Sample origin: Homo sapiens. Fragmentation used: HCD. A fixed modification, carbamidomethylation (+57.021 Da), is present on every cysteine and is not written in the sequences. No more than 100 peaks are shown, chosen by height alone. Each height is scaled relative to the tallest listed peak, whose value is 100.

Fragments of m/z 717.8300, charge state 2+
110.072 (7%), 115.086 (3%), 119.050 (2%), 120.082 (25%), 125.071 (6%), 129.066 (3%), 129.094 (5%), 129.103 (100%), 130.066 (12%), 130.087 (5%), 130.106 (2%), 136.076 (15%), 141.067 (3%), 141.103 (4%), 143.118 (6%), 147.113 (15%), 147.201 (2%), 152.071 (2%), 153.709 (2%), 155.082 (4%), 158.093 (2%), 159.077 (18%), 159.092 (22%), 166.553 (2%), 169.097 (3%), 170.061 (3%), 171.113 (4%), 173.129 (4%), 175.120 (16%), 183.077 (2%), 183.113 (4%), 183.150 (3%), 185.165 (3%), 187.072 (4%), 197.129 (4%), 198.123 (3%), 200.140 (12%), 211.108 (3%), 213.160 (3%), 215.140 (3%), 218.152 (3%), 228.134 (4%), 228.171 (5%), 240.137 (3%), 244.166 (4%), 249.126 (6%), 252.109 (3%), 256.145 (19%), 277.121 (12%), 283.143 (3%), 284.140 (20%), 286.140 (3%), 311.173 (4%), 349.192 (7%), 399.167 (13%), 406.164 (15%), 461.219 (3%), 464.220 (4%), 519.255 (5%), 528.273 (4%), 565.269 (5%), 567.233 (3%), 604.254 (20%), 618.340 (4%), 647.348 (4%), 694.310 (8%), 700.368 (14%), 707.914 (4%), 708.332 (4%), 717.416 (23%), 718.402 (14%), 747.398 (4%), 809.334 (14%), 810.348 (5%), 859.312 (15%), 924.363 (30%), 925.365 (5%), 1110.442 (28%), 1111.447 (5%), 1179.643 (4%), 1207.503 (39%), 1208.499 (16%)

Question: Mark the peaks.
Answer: 147.113 -> y1 | 218.152 -> y2 | 349.192 -> y3 | 464.220 -> y4 | 565.269 -> y5 | 694.310 -> y6 | 809.334 -> y7 | 924.363 -> y8 | 1110.442 -> y9 | 1207.503 -> y10 | 604.254 -> y10²⁺ | 228.171 -> b2 | 129.103 -> y1-H2O | 130.087 -> y1-NH3 | 200.140 -> y2-H2O | 399.167 -> internal PWD | 159.092 -> imm W | 130.106 -> y1-H2O 13C | 925.365 -> y8 13C | 1111.447 -> y9 13C | 1208.499 -> y10 13C

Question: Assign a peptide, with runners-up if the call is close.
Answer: VKPWDDETDMAK
Estimated probability: 0.90

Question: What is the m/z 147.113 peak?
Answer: m/z 147.113, ion y1, the last residue (K), charge 1+.

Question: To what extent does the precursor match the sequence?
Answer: The expected m/z is 717.8321, making the error -2.9 ppm.

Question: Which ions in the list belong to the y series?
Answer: y1, y2, y3, y4, y5, y6, y7, y8, y9 and y10.

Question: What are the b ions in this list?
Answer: b2.